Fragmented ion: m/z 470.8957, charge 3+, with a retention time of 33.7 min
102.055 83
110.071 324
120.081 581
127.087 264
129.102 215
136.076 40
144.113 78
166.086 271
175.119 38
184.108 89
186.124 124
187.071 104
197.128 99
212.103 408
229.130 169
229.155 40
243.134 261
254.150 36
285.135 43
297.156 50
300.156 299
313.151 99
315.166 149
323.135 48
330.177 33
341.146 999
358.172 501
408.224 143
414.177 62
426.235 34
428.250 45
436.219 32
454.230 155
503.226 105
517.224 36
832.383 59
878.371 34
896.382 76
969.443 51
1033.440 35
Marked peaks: 120.081 is imm. F; 110.071 is imm. H; 166.086 is y1; 186.124 is b2; 102.055 is imm. E; 896.382 is b8; 414.177 is internal-EFH; 832.383 is b8-CH4SO; 969.443 is b9-CH4SO; 517.224 is b9^2; 1033.440 is b9; 878.371 is b8-H2O
Proposed peptides:
1) GKTEGM(ox)EFHIVF: about even
Neutral mass: 1409.665 Da

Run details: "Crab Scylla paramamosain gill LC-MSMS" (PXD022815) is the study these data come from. organism=Scylla paramamosain. Label-free proteomics of mud crab gills to study responses to low (5 ppt) and high (33 ppt) salinity compared with 25 ppt control, after 6 hours and 10 days of exposure. Three individuals per group were sampled. Protein cleavage by trypsin. Acquisition details: instrument Orbitrap Fusion Lumos, fragmentation HCD.